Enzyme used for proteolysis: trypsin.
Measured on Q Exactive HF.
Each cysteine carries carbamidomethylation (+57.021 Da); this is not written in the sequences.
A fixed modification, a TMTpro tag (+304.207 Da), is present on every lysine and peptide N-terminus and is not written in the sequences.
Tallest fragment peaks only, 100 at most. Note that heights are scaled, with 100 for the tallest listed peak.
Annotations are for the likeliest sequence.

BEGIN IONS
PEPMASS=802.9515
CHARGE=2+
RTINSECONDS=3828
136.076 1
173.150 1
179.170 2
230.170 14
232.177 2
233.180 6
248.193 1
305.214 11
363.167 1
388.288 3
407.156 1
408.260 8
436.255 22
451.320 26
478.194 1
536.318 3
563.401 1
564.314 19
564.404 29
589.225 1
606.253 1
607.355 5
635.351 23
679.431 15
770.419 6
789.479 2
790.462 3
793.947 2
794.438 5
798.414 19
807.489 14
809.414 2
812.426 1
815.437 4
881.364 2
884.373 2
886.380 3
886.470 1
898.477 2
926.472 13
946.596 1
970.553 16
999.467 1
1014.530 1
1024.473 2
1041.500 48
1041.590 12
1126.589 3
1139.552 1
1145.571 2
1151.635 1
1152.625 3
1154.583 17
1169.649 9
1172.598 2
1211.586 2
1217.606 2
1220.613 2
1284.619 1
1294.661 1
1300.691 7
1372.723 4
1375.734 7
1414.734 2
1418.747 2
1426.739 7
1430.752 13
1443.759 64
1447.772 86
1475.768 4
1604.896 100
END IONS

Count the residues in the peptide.
The peptide is 8 residues long.

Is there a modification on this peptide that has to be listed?
No, there is none to report.

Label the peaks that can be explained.
451.32 -> y1; 564.40 -> y2; 679.43 -> y3; 807.49 -> y4; 970.55 -> y5; 1041.59 -> y6; 1169.65 -> y7; 436.26 -> b1; 564.31 -> b2; 635.35 -> b3; 798.41 -> b4; 926.47 -> b5; 1041.50 -> b6; 1154.58 -> b7; 789.48 -> y4-H2O; 790.46 -> y4-NH3; 1151.64 -> y7-H2O; 1152.63 -> y7-NH3; 1024.47 -> b6-NH3; 408.26 -> a1; 536.32 -> a2; 607.36 -> a3; 770.42 -> a4; 898.48 -> a5; 1126.59 -> a7; 793.95 -> precursor-H2O 2+; 794.44 -> precursor-NH3 2+; 1604.90 -> precursor; 363.17 -> QAY internal; 407.16 -> YQD internal; 478.19 -> AYQD internal; 136.08 -> imm Y; 305.21 -> whole tag

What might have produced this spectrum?
MQAYQDIK
Probability: 99%

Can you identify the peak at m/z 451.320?
m/z 451.320: y1, the last residue (K), charge 1+.